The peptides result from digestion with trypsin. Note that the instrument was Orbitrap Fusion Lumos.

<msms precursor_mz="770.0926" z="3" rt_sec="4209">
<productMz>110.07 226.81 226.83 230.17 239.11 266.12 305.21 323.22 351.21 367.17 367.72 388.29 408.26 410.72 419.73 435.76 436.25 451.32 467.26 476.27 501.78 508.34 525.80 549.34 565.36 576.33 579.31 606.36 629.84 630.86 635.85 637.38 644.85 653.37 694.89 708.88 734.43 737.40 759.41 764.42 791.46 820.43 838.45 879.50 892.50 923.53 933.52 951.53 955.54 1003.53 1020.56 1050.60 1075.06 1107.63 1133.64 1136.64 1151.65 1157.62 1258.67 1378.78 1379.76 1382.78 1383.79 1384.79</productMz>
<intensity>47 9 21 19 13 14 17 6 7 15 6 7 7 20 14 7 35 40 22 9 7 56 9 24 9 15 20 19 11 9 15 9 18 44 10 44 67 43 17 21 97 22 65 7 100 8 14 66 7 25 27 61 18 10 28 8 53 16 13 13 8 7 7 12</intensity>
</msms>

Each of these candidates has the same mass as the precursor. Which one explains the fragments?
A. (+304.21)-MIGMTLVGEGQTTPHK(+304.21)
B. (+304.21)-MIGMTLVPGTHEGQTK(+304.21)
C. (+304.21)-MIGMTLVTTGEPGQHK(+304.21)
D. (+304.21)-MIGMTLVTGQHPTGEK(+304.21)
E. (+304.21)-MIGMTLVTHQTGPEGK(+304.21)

E, namely (+304.21)-MIGMTLVTHQTGPEGK(+304.21). Looking at matched b and y ions, we get 11 for A, 11 for B, 14 for C, 14 for D and 23 for E.

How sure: confident, 99%
Marked peaks: y6 at 892.50, y5 at 791.46, y4 at 734.43, b6 at 951.53, b5 at 838.45, b7 at 1050.60, y2 at 508.34, b8 at 1151.65, imm(H) at 110.07, b10^2 at 708.88, b4 at 737.40, y1 at 451.32, b1 at 436.25, b8-H2O at 1133.64, y7 at 1020.56, y7-NH3 at 1003.53, b2 at 549.34, b5-H2O at 820.43, parent-NH3^3 at 764.42, y8^2 at 579.31, b3 at 606.36, b9^2 at 644.85, tag ion at 305.21, b11^2 at 759.41, y8 at 1157.62, b9-H2O^2 at 635.85, internal THQ at 367.17, internal HQ at 266.12, b6-H2O at 933.52, internal TH at 239.11, y9 at 1258.67, y9^2 at 629.84, y3 at 637.38, a6 at 923.53, a1 at 408.26, y7-H2O^2 at 501.78, y4^2 at 367.72